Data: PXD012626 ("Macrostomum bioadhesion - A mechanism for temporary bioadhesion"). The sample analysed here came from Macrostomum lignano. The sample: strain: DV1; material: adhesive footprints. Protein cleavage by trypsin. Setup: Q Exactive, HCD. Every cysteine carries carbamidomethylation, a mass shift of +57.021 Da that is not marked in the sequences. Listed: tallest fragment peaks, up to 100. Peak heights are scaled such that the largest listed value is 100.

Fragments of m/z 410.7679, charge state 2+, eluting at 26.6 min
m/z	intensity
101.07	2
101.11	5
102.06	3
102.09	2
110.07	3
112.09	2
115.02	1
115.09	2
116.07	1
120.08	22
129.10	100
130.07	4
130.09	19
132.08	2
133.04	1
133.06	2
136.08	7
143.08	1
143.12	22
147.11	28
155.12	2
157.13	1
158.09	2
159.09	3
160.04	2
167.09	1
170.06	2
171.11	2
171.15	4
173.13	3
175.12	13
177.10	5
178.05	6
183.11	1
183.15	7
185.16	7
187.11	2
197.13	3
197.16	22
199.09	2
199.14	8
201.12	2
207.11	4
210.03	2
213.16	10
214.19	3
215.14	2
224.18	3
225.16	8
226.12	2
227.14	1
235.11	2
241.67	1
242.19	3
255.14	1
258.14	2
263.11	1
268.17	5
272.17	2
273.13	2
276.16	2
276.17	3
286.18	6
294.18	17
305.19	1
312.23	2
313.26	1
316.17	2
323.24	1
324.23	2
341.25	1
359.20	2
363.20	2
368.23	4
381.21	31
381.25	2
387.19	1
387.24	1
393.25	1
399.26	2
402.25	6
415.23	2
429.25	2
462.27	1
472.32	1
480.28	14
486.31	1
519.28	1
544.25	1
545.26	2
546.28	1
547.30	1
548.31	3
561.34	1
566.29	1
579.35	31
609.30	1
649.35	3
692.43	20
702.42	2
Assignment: KIVVSFK
Posterior probability: 99%
Molecular formula: C40H69N9O9
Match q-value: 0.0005
Precursor neutral mass: 819.521 Da
Stretches of unproven order: none
Ions assigned: {"a1": 101.11, "immonium F": 120.08, "y1-H2O": 129.10, "y1-NH3": 130.09, "y1": 147.11, "a2": 214.19, "b2-H2O": 224.18, "b2-NH3": 225.16, "b2": 242.19, "internal VVS-H2O": 268.17, "y2-H2O": 276.17, "internal VVS": 286.18, "y2": 294.18, "internal IVV": 312.23, "a3": 313.26, "b3-H2O": 323.24, "b3-NH3": 324.23, "b3": 341.25, "y3-H2O": 363.20, "y3": 381.21, "internal IVVS": 399.26, "prec-NH3 2+": 402.25, "y4-H2O": 462.27, "y4": 480.28, "y5-H2O": 561.34, "y5": 579.35, "y6": 692.43}